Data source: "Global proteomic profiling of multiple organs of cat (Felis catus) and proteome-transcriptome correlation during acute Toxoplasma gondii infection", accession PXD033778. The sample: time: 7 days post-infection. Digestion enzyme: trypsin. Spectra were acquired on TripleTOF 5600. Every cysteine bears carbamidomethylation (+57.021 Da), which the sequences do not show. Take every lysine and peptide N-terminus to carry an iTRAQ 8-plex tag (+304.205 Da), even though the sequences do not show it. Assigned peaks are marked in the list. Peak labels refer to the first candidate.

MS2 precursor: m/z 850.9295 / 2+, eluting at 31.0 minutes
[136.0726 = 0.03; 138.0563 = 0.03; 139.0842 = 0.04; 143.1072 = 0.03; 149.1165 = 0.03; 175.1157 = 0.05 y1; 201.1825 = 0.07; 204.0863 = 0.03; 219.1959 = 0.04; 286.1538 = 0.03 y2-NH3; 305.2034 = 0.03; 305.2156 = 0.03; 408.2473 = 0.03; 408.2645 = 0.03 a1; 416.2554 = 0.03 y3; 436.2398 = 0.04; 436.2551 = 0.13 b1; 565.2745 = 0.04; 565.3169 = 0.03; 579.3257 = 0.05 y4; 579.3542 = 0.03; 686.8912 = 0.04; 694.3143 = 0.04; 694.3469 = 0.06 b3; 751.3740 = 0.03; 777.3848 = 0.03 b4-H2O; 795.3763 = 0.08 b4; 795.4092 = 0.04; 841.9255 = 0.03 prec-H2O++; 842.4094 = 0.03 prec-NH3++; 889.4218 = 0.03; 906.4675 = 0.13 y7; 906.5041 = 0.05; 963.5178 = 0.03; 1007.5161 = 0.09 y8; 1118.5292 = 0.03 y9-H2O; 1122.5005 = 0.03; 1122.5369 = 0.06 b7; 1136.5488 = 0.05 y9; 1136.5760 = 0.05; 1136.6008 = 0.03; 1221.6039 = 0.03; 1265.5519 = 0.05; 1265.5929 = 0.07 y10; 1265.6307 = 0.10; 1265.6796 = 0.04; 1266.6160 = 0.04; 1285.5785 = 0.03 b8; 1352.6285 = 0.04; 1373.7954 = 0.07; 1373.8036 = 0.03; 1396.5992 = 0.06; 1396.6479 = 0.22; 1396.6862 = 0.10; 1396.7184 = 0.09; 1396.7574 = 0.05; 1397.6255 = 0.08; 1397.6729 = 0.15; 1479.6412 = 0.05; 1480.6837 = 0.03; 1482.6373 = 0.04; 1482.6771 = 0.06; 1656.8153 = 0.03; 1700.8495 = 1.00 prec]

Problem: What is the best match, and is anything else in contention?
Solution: MEETPTEYLQR (confidence 0.99)